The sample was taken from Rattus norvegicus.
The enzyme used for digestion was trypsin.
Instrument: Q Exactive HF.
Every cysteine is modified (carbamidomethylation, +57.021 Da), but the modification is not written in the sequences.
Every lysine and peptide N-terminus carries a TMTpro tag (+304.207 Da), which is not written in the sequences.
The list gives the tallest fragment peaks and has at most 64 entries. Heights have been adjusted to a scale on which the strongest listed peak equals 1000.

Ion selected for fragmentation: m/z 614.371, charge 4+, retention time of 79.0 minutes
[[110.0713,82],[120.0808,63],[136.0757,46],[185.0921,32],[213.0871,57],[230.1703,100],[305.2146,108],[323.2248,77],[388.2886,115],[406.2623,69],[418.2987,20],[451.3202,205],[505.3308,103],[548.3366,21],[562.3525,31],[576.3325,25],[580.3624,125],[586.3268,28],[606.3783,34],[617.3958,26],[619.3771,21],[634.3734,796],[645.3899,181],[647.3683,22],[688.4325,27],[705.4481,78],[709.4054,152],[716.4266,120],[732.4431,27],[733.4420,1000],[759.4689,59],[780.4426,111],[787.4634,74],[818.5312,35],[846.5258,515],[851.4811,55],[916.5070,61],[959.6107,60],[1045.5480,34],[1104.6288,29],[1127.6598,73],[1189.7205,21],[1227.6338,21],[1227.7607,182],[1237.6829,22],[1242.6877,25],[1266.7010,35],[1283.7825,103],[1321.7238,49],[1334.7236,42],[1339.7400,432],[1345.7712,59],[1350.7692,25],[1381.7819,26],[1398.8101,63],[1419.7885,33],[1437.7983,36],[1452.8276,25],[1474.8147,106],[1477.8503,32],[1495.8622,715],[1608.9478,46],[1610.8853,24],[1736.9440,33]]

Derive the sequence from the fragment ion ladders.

For the precursor at m/z 614.371 in charge state 4+, the neutral mass is 2453.455 Da.

Starting from water plus a proton (19.018), the y series reads from the C-terminus:
y1 451.3202: +432.3024 = K(+304.21)
y2 580.3624: +129.0422 = E
y3 709.4054: +129.0430 = E
y4 780.4426: +71.0372 = A
y5 851.4811: +71.0385 = A
y6 1283.7825: +432.3014 = K(+304.21)
y7 1398.8101: +115.0276 = D
y8 1495.8622: +97.0521 = P
y9 1608.9478: +113.0856 = L/I
From the final y ion to the full peptide (MH+): 845.51 = an unread stretch

b-ion series, N-terminus onward, starting at 1.007 (a proton):
b1 406.2623: +405.2550 = T with the terminal +304.21
b2 505.3308: +99.0685 = V
b3 634.3734: +129.0426 = E
b4 733.4420: +99.0686 = V
b5 846.5258: +113.0838 = L/I
b6 959.6107: +113.0849 = L/I

Assigned peptide TVEVLLPDKAAEEK, theoretical mass 2453.456 Da. The masses do not tell L from I, so that choice is not read from the ladders.

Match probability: 0.99
Annotated peaks: y1 (451.3202); y2 (580.3624); y3 (709.4054); y4 (780.4426); y5 (851.4811); y6 (1283.7825); y7 (1398.8101); y8 (1495.8622); y9 (1608.9478); b1 (406.2623); b2 (505.3308); b3 (634.3734); b4 (733.4420); b5 (846.5258); b6 (959.6107); y2-H2O (562.3525); y7-NH3 (1381.7819); y8-H2O (1477.8503); a3 (606.3783); a4 (705.4481); a5 (818.5312); PD-CO internal (185.0921); PD internal (213.0871); DK internal (548.3366); DKA internal (619.3771); PDK internal (645.3899); PDKA internal (716.4266); PDKAA internal (787.4634); PDKAAE internal (916.5070); tag ion (305.2146)